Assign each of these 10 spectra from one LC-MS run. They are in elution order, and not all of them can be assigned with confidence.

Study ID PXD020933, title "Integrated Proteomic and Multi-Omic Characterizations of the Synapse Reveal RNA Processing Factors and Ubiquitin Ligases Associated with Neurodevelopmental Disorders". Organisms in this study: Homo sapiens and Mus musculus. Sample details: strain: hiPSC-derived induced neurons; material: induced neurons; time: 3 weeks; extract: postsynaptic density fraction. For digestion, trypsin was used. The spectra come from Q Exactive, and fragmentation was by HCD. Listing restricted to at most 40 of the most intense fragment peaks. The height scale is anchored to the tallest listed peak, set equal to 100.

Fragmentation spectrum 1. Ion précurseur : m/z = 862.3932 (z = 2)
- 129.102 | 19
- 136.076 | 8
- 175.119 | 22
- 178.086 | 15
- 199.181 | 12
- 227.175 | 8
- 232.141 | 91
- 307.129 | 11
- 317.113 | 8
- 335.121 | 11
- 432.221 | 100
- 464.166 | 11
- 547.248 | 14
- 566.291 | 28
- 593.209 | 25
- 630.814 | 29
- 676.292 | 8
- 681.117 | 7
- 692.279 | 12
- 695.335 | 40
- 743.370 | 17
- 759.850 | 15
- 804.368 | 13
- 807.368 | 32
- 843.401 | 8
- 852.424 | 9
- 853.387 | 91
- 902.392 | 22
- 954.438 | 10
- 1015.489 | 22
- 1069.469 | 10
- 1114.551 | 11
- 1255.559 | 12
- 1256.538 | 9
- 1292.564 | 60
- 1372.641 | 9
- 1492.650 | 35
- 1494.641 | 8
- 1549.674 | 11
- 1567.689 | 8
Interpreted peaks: y1 175.12, y2 232.14, y4 432.22, y5 547.25, y6 676.29, y10(2+) 566.29, y11(2+) 630.81, y12(2+) 695.34, y13(2+) 759.85, b2 335.12, b3 464.17, b4 593.21, b5 692.28, b10 1292.56, b12 1492.65, b13 1549.67, y8-17 902.39, y9-17 1015.49, y10-17 1114.55, y12-17 1372.64, b2-18 317.11, a1 178.09, a2 307.13, prec-18(2+) 853.39, Y immonium 136.08
Ranking:
#1 [Acetyl]-YEEEVLSREDAEGR (85%)
#2 something else (15%)
Calculated mass: 1722.7697 Da
Share of listed intensity explained: 80%
Precursor neutral mass: 1722.772 Da

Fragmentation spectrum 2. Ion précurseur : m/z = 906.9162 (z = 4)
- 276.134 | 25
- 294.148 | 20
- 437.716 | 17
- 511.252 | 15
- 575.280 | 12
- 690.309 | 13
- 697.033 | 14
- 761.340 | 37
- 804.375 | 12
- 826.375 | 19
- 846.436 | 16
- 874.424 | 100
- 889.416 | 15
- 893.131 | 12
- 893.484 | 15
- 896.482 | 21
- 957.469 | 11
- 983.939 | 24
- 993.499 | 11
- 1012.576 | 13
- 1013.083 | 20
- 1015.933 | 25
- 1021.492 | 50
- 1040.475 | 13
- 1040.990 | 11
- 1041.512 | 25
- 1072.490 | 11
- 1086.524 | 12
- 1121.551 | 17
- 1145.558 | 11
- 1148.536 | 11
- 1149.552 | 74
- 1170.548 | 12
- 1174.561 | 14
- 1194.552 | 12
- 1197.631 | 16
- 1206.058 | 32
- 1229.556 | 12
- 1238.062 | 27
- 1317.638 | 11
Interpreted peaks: y2 294.15, y8 957.47, y9 1086.52, b5 690.31, b6 761.34, b7 874.42, b7(2+) 437.72, b8 1021.49, b8(2+) 511.25, b9 1149.55, b9(2+) 575.28, b16-17(2+) 983.94, a7 846.44, a8 993.50, a9 1121.55, int FQ 276.13
Ranking:
#1 FRC[Carbamidomethyl]PEALFQPC[Carbamidomethyl]FLGMESC[Carbamidomethyl]GIHETTFNSIM[Oxidation]K picked at isotope +1 (90%)
Calculated mass: 3622.6176 Da
Share of listed intensity explained: 54%
Precursor neutral mass: 3623.636 Da (M+1 peak)

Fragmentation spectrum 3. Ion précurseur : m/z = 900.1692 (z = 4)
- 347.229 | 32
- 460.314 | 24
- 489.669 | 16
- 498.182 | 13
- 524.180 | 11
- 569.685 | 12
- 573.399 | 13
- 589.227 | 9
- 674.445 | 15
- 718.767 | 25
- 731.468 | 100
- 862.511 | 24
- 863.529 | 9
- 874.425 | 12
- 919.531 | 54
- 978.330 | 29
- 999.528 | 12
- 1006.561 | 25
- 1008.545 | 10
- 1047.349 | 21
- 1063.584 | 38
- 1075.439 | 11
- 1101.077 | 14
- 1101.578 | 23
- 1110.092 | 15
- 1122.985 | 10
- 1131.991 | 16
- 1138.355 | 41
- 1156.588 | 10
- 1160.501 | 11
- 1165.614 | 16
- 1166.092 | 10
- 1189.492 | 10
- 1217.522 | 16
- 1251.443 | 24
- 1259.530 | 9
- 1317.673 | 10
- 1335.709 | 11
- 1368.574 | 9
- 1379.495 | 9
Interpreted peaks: y3 347.23, y4 460.31, y5 573.40, y6 674.45, y7 731.47, y8 862.51, y9 919.53, y10 1006.56, y11 1063.58, y15 1335.71, y23(2+) 1110.09, b4 589.23, b7 978.33, b7(2+) 489.67, b8 1138.36, b8(2+) 569.69, b9 1251.44, b10 1379.50, b11(2+) 718.77, b17(2+) 1075.44, b18(2+) 1131.99, b19(2+) 1160.50, b21(2+) 1217.52, b25(2+) 1368.57, y15-18 1317.67, y21-17(2+) 999.53, y23-18(2+) 1101.08, y23-17(2+) 1101.58, y24-17(2+) 1165.61, b18-18(2+) 1122.99, b22-17(2+) 1259.53
Ranking:
#1 [Acetyl]-KEC[Carbamidomethyl]ENC[Carbamidomethyl]DC[Carbamidomethyl]LQGFQLTHSLGGGTGSGMGTLLISK (75%)
#2 something else (25%)
Precursor neutral mass: 3596.648 Da

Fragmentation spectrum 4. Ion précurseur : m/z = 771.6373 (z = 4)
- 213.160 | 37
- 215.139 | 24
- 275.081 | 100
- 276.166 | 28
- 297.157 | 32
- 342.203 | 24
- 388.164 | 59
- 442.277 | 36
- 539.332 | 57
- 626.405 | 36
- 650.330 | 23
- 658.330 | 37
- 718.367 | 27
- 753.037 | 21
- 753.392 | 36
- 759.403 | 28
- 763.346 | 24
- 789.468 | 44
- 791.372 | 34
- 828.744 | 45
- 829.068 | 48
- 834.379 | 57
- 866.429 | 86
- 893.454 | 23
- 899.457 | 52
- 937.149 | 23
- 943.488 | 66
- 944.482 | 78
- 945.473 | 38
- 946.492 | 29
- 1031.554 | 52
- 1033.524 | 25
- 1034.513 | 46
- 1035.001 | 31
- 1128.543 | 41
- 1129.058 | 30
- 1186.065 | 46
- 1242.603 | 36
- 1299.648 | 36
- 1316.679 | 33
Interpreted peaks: y4 442.28, y6 626.41, y7 789.47, y16(2+) 1034.51, y18(2+) 1128.54, y19(2+) 1186.07, y20(2+) 1242.60, y20(3+) 828.74, y21(3+) 866.43, y22(3+) 899.46, y23(3+) 937.15, b2 275.08, b3 388.16, int LID 342.20
Ranking:
#1 NC[Carbamidomethyl]IVLIDSTPYRQW[Dioxidation]YESHYALPLGR (35%)
#2 something else (65%)
Precursor neutral mass: 3082.520 Da

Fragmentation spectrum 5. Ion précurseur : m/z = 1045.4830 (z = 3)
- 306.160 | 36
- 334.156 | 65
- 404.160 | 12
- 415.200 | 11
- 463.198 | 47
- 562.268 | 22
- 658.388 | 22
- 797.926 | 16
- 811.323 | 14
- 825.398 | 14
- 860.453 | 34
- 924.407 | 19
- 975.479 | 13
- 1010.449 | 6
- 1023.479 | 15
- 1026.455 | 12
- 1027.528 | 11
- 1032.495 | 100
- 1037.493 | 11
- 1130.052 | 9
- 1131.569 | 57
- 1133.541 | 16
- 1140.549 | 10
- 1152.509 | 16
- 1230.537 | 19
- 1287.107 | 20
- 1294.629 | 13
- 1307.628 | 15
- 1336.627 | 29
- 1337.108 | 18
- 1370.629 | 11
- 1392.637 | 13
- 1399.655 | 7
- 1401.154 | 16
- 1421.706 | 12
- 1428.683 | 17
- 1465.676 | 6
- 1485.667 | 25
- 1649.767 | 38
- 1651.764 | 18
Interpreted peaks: y5 658.39, y7 860.45, y8 975.48, y9 1032.50, y10 1131.57, y11 1294.63, y13 1465.68, y15 1649.77, y15(2+) 825.40, y22(2+) 1230.54, y23(2+) 1287.11, y24(2+) 1336.63, y25(2+) 1401.15, b2 334.16, b3 463.20, b4 562.27, b11 1370.63, b12 1485.67, y25-17(2+) 1392.64, b14-18 1651.76, a2 306.16, int WEV 415.20
Ranking:
#1 FWEVISDEH[Carbamidomethyl]GIDPSGNYVGDSDLQLER (70%)
#2 something else (30%)
Precursor neutral mass: 3133.427 Da

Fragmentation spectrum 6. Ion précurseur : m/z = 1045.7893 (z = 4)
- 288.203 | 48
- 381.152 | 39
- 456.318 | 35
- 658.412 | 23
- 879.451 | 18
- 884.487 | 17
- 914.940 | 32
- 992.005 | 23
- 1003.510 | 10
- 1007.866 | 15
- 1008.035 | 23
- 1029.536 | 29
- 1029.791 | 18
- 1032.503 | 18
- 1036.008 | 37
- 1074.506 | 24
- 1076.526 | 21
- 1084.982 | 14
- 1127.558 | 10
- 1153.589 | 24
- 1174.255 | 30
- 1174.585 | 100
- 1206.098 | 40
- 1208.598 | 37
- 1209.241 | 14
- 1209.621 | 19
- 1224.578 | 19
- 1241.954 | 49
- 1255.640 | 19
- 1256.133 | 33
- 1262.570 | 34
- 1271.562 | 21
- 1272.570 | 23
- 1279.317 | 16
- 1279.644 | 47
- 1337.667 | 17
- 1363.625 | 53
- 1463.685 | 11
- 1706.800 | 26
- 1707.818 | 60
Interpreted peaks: y2 288.20, y19(2+) 1076.53, y22(2+) 1206.10, y23(2+) 1255.64, y32(3+) 1174.26, y35(3+) 1279.32, b4 456.32, b6 658.41, b16(2+) 884.49, y21-18(2+) 1153.59, b11-17 1174.59, y23(2+)+i 1256.13, y35(3+)+i 1279.64
Ranking:
#1 TLKLTTPTYGDLNHLVSATM[Oxidation]SGVTTC[Carbamidomethyl]LRFPGQLNADLR picked at isotope +2 (20%)
#2 TLKLTTPTYGDLNHLVSATM[Oxidation]SGVTTC[Carbamidomethyl]LRFPGQLN[Deamidated]ADLR picked at isotope +1 (20%)
#3 TLKLTTPTYGDLN[Deamidated]HLVSATM[Oxidation]SGVTTC[Carbamidomethyl]LRFPGQLNADLR picked at isotope +1 (10%)
#4 TLKLTTPTYGDLNHLVSATM[Oxidation]SGVTTC[Carbamidomethyl]LRFPGQ[Deamidated]LNADLR picked at isotope +1 (10%)
#5 something else (40%)
Precursor neutral mass: 4179.128 Da (M+2 peak)

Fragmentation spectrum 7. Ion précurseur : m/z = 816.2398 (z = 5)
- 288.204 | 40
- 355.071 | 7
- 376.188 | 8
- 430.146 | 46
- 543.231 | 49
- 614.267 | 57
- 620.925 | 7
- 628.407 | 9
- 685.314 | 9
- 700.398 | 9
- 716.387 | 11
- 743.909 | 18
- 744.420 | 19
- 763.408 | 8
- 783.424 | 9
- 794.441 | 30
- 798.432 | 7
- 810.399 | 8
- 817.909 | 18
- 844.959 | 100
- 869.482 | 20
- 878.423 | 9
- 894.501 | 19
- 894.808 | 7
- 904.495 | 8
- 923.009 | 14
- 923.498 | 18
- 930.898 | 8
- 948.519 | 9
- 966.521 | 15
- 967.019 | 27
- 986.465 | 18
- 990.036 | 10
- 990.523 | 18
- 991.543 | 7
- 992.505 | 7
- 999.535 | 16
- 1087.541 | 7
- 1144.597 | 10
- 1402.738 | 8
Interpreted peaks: y2 288.20, y12(2+) 700.40, y13(2+) 743.91, y14(2+) 794.44, y15(2+) 844.96, y16(2+) 894.50, y17(2+) 923.01, y18(2+) 966.52, b6 628.41, b14(2+) 763.41, b16(2+) 869.48, b18(2+) 948.52, b22(2+) 1144.60, b17-17(2+) 904.50, b19-18(2+) 990.04, b19-17(2+) 990.52, y18(2+)+i 967.02
Ranking:
#1 TLKLATPTYGDLNHLVSATM[Oxidation]SGVTTSLRFPGQLNADLR picked at isotope +2 (90%)
Calculated mass: 4074.1208 Da
Share of listed intensity explained: 50%
Precursor neutral mass: 4076.163 Da (M+2 peak)

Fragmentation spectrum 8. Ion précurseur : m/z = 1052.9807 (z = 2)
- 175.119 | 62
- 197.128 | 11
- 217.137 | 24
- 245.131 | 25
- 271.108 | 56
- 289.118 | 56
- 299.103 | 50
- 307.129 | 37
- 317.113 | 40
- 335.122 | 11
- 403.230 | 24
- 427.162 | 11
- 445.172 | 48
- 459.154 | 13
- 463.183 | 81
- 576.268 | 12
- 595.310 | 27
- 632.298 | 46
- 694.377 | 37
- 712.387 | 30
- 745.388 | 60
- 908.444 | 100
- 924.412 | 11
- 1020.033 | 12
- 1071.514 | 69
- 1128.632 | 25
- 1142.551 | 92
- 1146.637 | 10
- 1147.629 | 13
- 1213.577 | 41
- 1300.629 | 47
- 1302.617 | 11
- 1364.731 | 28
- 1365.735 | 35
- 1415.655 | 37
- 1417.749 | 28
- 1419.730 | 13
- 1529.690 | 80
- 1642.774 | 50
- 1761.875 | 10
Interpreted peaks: y1 175.12, y3 403.23, y5 632.30, y6 745.39, y7 908.44, y8 1071.51, y9 1142.55, y10 1213.58, y11 1300.63, y12 1415.66, y13 1529.69, y14 1642.77, b2 335.12, b3 463.18, b4 576.27, b2-18 317.11, b3-18 445.17, a2 307.13
Ranking:
#1 [Acetyl]-EYQLNDSAAYYLNDLDR (65%)
#2 something else (35%)
Precursor neutral mass: 2103.947 Da

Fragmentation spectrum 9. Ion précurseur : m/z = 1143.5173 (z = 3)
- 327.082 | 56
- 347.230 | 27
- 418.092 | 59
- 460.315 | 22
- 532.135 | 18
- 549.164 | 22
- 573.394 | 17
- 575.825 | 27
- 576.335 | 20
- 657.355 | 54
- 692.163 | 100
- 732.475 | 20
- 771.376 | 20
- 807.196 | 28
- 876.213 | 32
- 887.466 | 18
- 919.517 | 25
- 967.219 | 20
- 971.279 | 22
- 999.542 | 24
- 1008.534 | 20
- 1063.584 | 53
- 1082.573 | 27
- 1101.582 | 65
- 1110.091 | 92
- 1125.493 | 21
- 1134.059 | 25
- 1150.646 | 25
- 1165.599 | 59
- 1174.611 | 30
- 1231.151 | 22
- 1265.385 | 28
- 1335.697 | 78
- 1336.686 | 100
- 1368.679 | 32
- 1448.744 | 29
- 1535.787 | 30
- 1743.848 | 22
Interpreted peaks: y3 347.23, y4 460.32, y5 573.39, y9 919.52, y11 1063.58, y15 1335.70, y17 1535.79, y19(2+) 887.47, y23(2+) 1110.09, y24(2+) 1174.61, y25(2+) 1231.15, y27(2+) 1368.68, y23-17(2+) 1101.58, y24-18(2+) 1165.60
Ranking:
#1 EC[Carbamidomethyl]ENC[Carbamidomethyl]DC[Carbamidomethyl]LQ[Deamidated]GFQLTHSLGGGTGSGMGTLLISK (65%)
#2 EC[Carbamidomethyl]ENC[Carbamidomethyl]DC[Carbamidomethyl]LQGFQ[Deamidated]LTHSLGGGTGSGMGTLLISK (20%)
#3 something else (15%)
Precursor neutral mass: 3427.530 Da

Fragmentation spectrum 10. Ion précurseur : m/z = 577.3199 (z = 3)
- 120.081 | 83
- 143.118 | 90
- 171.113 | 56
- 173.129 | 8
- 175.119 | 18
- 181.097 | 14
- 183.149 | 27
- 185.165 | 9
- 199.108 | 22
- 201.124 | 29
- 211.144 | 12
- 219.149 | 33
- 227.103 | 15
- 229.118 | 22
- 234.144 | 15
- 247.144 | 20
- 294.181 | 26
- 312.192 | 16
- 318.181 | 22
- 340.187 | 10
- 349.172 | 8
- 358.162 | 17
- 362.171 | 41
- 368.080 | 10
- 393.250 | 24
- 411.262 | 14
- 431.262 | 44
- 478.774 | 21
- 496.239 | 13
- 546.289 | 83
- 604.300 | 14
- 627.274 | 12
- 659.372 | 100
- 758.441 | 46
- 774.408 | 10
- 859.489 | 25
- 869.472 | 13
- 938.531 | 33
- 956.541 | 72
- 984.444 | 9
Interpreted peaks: y1 175.12, y3 431.26, y4 546.29, y5 659.37, y6 758.44, y7 859.49, y8 956.54, y8(2+) 478.77, b2 171.11, b3 318.18, b7 774.41, y8-18 938.53, a2 143.12, int TV-28 173.13, int PT-18 181.10, int PT 199.11, int TV 201.12, int VF-28 219.15, int EP 227.10, int DL 229.12, int VF 247.14, int LEP 340.19, int DLE 358.16, int FVD 362.17, int PTVI 411.26, F immonium 120.08
Ranking:
#1 AVFVDLEPTVIDE[Methyl]IR (85%)
#2 something else (15%)
Calculated mass: 1728.9298 Da
Share of listed intensity explained: 82%
Organism: Homo sapiens
Precursor neutral mass: 1728.938 Da